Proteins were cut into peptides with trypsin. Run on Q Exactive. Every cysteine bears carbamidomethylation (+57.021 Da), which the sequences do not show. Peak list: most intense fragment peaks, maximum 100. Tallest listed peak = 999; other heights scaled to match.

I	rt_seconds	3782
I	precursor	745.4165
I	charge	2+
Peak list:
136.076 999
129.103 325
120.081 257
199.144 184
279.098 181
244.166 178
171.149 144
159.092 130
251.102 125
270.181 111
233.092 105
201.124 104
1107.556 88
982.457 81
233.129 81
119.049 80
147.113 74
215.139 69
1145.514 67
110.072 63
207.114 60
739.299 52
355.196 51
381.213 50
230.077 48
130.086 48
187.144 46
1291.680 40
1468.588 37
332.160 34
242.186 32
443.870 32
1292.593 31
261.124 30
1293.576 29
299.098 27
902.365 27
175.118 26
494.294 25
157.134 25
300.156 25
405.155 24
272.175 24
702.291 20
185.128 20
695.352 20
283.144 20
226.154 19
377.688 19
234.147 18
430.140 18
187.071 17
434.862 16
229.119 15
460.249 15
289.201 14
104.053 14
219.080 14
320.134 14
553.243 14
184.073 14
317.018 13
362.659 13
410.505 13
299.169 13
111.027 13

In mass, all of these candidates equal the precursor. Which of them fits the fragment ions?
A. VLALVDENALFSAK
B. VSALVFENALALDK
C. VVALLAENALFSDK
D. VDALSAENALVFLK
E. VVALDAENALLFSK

Answer: E
For the b and y ions, the match counts are 1 for A, 1 for B, 5 for C, 1 for D and 8 for E.

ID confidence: confident
Identified fragments: 129.103: y(1)-H2O, 120.081: F immonium, 199.144: b(2), 171.149: a(2), 270.181: b(3), 1107.556: y(10), 147.113: y(1), 381.213: y(3), 130.086: y(1)-NH3, 1291.680: y(12), 242.186: a(3), 494.294: y(4), 300.156: internal-ALD, 234.147: y(2), 299.169: internal-NAL